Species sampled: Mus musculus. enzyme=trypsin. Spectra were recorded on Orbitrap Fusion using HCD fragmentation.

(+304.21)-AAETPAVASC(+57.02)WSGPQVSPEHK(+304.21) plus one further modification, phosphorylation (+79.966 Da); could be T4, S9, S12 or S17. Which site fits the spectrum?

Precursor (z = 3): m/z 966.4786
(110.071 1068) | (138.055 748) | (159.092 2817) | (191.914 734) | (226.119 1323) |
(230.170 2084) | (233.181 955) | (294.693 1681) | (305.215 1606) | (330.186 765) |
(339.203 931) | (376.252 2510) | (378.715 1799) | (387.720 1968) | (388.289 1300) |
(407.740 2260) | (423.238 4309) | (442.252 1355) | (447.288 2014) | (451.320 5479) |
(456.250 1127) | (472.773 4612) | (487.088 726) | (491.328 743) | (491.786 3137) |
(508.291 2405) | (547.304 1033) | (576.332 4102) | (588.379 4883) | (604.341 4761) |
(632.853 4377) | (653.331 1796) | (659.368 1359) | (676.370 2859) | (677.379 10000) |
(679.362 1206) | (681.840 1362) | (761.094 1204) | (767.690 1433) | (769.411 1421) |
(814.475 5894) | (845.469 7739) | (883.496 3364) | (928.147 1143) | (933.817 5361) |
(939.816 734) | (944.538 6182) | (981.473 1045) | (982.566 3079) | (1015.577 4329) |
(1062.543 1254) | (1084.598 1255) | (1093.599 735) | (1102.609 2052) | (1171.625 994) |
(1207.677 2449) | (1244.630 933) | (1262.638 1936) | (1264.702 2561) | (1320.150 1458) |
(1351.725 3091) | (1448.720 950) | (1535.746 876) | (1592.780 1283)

The location is S17: (+304.21)-AAETPAVASC(+57.02)WSGPQVS(+79.97)PEHK(+304.21). Checked against y8++ at 653.331, y9++ at 681.840 and b13 at 1592.780: S17 fits, no fit for S12. Checked against y8++ at 653.331, b9 at 1102.609 and b10 at 1262.638: S17 fits, no fit for S9. Agreement with b4 at 677.379, b6 at 845.469 and b7 at 944.538 is found for S17 but not for T4.

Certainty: almost certain, 99%
Explained peaks: imm H 110.071; imm W 159.092; int. PQ 226.119; y2++ 294.693; cleaved tag 305.215; int. PAVA 339.203; b1 376.252; y4++ 407.740; y5-H3PO4++ 442.252; b2 447.288; y1 451.320; y6-H3PO4++ 491.786; b3 576.332; y2 588.379; y8-H3PO4++ 604.341; y9-H3PO4++ 632.853; y8++ 653.331; b4-H2O 659.368; y10-H3PO4++ 676.370; b4 677.379; y9++ 681.840; y11-H3PO4++ 769.411; y4 814.475; b6 845.469; y5-H3PO4 883.496; precursor-H3PO4+++ 933.817; b7 944.538; y5 981.473; y6-H3PO4 982.566; b8 1015.577; b9-H2O 1084.598; b9 1102.609; y8-H3PO4 1207.677; b10-H2O 1244.630; b10 1262.638; y9-H3PO4 1264.702; y10-H3PO4 1351.725; b11 1448.720; b12 1535.746; b13 1592.780